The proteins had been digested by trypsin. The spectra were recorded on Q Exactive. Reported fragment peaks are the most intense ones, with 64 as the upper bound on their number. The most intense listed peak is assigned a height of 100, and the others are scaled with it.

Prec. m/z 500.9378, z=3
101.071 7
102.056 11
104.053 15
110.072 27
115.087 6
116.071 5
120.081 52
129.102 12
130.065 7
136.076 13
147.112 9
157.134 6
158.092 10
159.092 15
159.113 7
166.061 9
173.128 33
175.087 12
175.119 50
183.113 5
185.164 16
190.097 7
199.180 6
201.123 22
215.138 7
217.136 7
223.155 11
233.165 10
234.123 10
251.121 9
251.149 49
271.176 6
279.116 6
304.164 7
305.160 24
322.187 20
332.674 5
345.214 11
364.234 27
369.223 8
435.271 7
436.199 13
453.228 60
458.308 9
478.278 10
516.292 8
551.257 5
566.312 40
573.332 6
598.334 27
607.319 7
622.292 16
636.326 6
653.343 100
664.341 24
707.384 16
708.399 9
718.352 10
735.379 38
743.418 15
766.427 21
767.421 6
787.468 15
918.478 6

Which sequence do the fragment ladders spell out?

Precursor neutral mass is 1499.792 Da (m/z 500.9378, charge state 3+).

y ions, from the C-terminus, starting at water plus a proton (19.018):
y1 175.119: +156.101 = R
y2 322.187: +147.068 = F
y3 453.228: +131.041 = M
y4 566.312: +113.084 = L/I
y5 653.343: +87.031 = S
y6 766.427: +113.084 = L/I
Taking the last y ion from MH+ leaves 734.37 = an unread stretch

b ladder, starting at 1.007 for a proton, read from the N-terminus:
b2 251.149: +250.142 = perhaps H + L/I (order unknown)
b3 364.234: +113.085 = L/I
b4 478.278: +114.044 = N
b5 607.319: +129.041 = E
b6 664.341: +57.022 = G
b7 735.379: +71.038 = A

From these steps alone: {250.142}LNEGALSLMFR. L = Leu or Ile.

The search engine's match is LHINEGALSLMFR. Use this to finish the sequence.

LH accounts for the 250.142 gap (calc. 250.143).
Total: 1499.792 Da calculated, 1499.792 Da from the precursor.

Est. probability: 99%
Annotation: 102.056 [imm E]; 104.053 [imm M]; 110.072 [imm H]; 120.081 [imm F]; 158.092 [y_1-NH3]; 173.128 [int. LS-CO]; 175.119 [y_1]; 183.113 [int. LS-H2O]; 201.123 [int. LS]; 223.155 [a_2]; 251.121 [int. MF-CO]; 251.149 [b_2]; 279.116 [int. MF]; 304.164 [b_5++]; 305.160 [y_2-NH3]; 322.187 [y_2]; 332.674 [b_6++]; 364.234 [b_3]; 436.199 [y_3-NH3]; 453.228 [y_3]; 478.278 [b_4]; 566.312 [y_4]; 607.319 [b_5]; 653.343 [y_5]; 664.341 [b_6]; 707.384 [a_7]; 718.352 [b_7-NH3]; 735.379 [b_7]; 766.427 [y_6]